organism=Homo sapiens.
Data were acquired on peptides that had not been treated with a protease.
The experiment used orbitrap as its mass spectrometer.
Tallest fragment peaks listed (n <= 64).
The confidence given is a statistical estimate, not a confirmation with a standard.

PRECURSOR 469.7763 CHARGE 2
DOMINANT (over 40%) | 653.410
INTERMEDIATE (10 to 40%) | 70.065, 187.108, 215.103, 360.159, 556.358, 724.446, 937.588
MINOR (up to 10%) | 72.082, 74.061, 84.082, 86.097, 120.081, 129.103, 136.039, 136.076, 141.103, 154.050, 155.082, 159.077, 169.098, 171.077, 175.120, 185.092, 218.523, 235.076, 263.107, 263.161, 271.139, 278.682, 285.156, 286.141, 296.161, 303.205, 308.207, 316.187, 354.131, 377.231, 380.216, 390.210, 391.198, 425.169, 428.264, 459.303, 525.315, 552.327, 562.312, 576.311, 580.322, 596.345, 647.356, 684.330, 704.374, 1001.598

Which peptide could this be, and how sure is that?
DVAPPGVRK
Probability: 95%

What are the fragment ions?
immonium P 70.065, immonium V 72.082, immonium K-NH3 84.082, y1-H2O 129.103, internal AP-CO 141.103, internal PG 155.082, internal AP 169.098, a2 187.108, b2 215.103, y5++ 278.682, b3 286.141, y4 459.303, y5 556.358, y6 653.410, y7 724.446

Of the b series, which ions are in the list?
b2 and b3.

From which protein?
Probable ATP-dependent RNA helicase DHX34 (DHX34, Q14147), residues 427 to 435.

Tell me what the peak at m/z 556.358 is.
Ion y5 is the peak at m/z 556.358: the last 5 residues (PGVRK), charge 1+.

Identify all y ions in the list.
y4, y5, y6 and y7.